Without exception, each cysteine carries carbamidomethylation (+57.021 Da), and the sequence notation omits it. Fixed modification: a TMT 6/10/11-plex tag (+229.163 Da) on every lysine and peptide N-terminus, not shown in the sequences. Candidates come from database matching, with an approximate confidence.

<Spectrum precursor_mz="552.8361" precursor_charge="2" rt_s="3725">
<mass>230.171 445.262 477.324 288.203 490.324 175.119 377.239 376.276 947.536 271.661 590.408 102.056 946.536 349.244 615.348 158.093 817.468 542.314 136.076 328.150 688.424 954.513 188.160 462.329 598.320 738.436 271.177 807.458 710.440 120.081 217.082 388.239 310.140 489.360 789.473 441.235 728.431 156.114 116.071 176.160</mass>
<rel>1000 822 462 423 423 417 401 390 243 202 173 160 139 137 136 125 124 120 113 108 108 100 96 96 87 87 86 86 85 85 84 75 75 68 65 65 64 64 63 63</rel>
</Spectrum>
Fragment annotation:
175.119	y1
288.203	y2
615.348	y5
728.431	y6
377.239	b1
490.324	b2
688.424	b4
817.468	b5
158.093	y1-NH3
271.177	y2-NH3
598.320	y5-NH3
349.244	a1
462.329	a2
789.473	a5
310.140	internal PTE-H2O
328.150	internal PTE
441.235	internal LPTE
102.056	Imm-E
120.081	Imm-F
230.171	tag ion
Suggested sequence: FLPTELR
How sure: near certain
Alternatives: none in contention
Modified residues: only the fixed ones | Chemical formula: C49[13C]4H86N11[15N]O13 | Calculated mass: 1103.6542 Da | Share of listed intensity explained: 54% | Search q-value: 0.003 | From protein: Talin 2 (Tln2, A0A1L1SQ51) | Position in protein: 2534-2540 | Measured neutral mass: 1103.658 Da | Residues the ladder does not order: P3-T4

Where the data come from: Sampled organism(s): Mus musculus. Recorded for this sample: material: skeletal muscle. The enzyme used for digestion was trypsin. Acquisition instrument: Q Exactive HF.